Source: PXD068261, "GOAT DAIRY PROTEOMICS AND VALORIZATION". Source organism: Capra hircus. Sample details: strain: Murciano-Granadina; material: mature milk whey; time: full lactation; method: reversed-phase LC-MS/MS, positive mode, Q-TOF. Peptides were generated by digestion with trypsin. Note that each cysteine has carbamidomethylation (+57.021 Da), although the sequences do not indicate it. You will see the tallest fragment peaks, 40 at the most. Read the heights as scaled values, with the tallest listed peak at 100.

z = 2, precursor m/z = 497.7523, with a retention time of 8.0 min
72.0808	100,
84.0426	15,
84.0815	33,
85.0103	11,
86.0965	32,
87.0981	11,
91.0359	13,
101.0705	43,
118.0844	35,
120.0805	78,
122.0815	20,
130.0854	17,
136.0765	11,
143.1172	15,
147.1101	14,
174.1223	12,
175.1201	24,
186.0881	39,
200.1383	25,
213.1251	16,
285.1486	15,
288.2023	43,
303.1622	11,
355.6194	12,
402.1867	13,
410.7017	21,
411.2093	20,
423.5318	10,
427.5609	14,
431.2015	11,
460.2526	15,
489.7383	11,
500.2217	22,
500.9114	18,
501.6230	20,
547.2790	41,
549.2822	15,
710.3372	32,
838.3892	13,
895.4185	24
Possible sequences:
1. VGQYSGDLR (0.99)
Modifications: none
Error: +2.1 ppm
Explained intensity: 45%
Cleavages seen: 7 of 8
Observed mass: 993.490 Da
What each peak is:
72.0808	100 immonium V,
84.0426	15 immonium Q-17,
84.0815	33 none,
85.0103	11 none,
86.0965	32 immonium L/I,
87.0981	11 none,
91.0359	13 none,
101.0705	43 immonium Q,
118.0844	35 none,
120.0805	78 none,
122.0815	20 none,
130.0854	17 none,
136.0765	11 immonium Y,
143.1172	15 none,
147.1101	14 none,
174.1223	12 none,
175.1201	24 y_1,
186.0881	39 none,
200.1383	25 none,
213.1251	16 none,
285.1486	15 b_3,
288.2023	43 y_2,
303.1622	11 none,
355.6194	12 none,
402.1867	13 none,
410.7017	21 y_7-18^2+,
411.2093	20 none,
423.5318	10 none,
427.5609	14 none,
431.2015	11 none,
460.2526	15 y_4,
489.7383	11 none,
500.2217	22 none,
500.9114	18 none,
501.6230	20 none,
547.2790	41 y_5,
549.2822	15 none,
710.3372	32 y_6,
838.3892	13 y_7,
895.4185	24 y_8